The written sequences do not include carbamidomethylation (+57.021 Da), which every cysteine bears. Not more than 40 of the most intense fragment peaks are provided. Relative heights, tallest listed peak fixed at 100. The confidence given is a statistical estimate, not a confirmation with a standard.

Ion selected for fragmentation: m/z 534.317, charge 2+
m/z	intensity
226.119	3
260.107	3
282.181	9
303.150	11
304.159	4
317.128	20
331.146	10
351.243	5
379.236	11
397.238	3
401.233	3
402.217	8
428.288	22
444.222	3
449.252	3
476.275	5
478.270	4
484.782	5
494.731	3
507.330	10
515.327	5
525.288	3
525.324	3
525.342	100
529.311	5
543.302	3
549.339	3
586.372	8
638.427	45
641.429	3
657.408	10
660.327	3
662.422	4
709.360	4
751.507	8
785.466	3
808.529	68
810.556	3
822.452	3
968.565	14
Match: VCGILPAPIK
Estimated confidence: near certain
Formula: C49H86N12O12S; Intensity explained: 73%; Bonds covered: 6 of 9
Peak labels: 260.11 is b2, 282.18 is LPA internal, 317.13 is b3, 331.15 is CGI internal, 379.24 is LPAP internal, 428.29 is y4, 476.28 is y9-NH3^2+, 484.78 is y9^2+, 525.29 is b5-H2O, 525.34 is y5, 543.30 is b5, 638.43 is y6, 751.51 is y7, 808.53 is y8, 968.57 is y9

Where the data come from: The sample derives from Adineta vaga. Recorded for this sample: material: whole animal soluble protein extract. The protease here was trypsin. The measurements were made on timsTOF Pro.